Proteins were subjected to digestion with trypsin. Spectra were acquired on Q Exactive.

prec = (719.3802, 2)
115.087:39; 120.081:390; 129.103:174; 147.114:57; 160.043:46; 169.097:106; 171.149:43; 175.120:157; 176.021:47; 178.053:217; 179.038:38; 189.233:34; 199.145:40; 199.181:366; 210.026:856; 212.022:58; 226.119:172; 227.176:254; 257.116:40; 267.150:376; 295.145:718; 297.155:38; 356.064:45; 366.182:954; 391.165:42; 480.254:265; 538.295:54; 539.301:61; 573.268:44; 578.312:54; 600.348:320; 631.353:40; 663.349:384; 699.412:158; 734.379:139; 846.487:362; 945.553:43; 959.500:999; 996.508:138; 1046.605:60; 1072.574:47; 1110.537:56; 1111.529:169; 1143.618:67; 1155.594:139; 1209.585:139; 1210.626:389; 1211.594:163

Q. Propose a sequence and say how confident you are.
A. FFALPQAPQQYK
Reliability: 99%

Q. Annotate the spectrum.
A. 120.081: imm(F), 129.103: y1-H2O, 147.114: y1, 169.097: int. AP, 226.119: int. PQ, 267.150: a2, 295.145: b2, 297.155: int. PQA, 366.182: b3, 480.254: y8++, 663.349: y5, 734.379: y6, 959.500: y8, 1072.574: y9, 1143.618: y10

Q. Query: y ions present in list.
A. y1, y5, y6, y8, y9 and y10.

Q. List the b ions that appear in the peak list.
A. b2 and b3.

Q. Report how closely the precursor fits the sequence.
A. +0.4 ppm, based on a calculated m/z of 719.3799.